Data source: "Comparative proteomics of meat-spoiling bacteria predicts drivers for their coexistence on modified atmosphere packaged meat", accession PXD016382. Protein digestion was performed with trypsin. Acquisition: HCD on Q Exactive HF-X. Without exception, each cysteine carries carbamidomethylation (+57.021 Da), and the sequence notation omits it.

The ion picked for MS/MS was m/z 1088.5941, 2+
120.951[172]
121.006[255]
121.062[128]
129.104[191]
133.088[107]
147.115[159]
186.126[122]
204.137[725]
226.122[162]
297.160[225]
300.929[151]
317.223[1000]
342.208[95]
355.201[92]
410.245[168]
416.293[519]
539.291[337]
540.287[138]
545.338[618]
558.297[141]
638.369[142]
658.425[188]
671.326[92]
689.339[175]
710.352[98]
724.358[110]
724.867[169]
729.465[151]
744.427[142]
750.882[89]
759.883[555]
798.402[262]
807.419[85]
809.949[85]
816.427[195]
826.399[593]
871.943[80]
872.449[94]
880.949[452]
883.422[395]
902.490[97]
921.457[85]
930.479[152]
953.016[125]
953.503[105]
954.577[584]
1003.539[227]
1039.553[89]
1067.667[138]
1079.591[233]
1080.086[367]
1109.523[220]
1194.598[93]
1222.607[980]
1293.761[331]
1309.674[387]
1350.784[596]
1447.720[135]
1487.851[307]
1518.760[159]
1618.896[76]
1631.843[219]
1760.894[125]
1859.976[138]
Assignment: VATTGQMHGPELPQAIEVLGK 99%
Modified residues: none
Elemental formula: C95H158N26O30S
Monoisotopic mass: 2175.1358 Da
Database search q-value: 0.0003
Organism: Brochothrix thermosphacta
Stretches of unproven order: V1-A2, G5-Q6, P10-E11, P13-Q14
Identified fragments: y1 at 147.115, y2 at 204.137, y3 at 317.223, y4 at 416.293, y5 at 545.338, y6 at 658.425, y7 at 729.465, y9 at 954.577, y10 at 1067.667, y12 at 1293.761, y13 at 1350.784, y14 at 1487.851, y14 2+ at 744.427, y15 at 1618.896, y15 2+ at 809.949, y17 2+ at 902.490, y18 2+ at 953.016, y19 2+ at 1003.539, b6 at 558.297, b7 at 689.339, b8 at 826.399, b9 at 883.422, b11 at 1109.523, b12 at 1222.607, b14 at 1447.720, b14 2+ at 724.358, b15 at 1518.760, b15 2+ at 759.883, b16 at 1631.843, b16 2+ at 816.427, b17 at 1760.894, b17 2+ at 880.949, b18 at 1859.976, b18 2+ at 930.479, y1-H2O at 129.104, y2-H2O at 186.126, b4-H2O at 355.201, b6-H2O at 540.287, b7-H2O at 671.326, b15-H2O 2+ at 750.882, b16-H2O 2+ at 807.419, b17-H2O 2+ at 871.943, a8 at 798.402, parent-H2O 2+ at 1079.591, parent-NH3 2+ at 1080.086, internal PQ at 226.122, internal PQA at 297.160, internal IEV at 342.208, internal LPQA at 410.245, internal PQAIE at 539.291, b17-H2O 2+ isotope at 872.449